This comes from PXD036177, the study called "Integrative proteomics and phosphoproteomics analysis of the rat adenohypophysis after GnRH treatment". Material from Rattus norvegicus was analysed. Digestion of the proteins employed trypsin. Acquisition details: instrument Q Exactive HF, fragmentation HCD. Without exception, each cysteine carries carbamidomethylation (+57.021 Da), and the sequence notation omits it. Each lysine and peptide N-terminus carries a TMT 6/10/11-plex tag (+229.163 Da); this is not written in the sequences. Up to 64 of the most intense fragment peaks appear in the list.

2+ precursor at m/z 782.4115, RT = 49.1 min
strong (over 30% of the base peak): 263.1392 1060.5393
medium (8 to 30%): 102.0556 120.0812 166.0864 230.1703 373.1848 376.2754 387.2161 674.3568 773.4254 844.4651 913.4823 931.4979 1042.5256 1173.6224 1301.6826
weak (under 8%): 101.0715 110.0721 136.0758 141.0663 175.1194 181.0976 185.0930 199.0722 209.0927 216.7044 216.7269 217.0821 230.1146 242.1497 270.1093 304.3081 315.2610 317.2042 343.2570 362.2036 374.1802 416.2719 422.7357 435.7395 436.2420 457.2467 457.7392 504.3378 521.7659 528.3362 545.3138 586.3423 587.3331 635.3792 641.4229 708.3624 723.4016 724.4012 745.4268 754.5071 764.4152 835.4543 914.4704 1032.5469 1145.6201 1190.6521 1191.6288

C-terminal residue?
Residue: phenylalanine (F).

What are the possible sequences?
SVEEVASEIQPF
ID confidence: 99%

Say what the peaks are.
166.0864: y1; 263.1392: y2; 317.2042: b1; 416.2719: b2; 545.3138: b3; 674.3568: b4; 773.4254: b5; 844.4651: b6; 931.4979: b7; 1060.5393: b8; 1173.6224: b9; 1301.6826: b10; 373.1848: y3-H2O; 913.4823: b7-H2O; 1042.5256: b8-H2O; 745.4268: a5; 1032.5469: a8; 1145.6201: a9; 199.0722: int SE-H2O; 217.0821: int SE; 242.1497: int IQ; 101.0715: Imm-Q; 102.0556: Imm-E; 120.0812: Imm-F; 230.1703: tag ion

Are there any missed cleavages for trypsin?
Zero missed sites.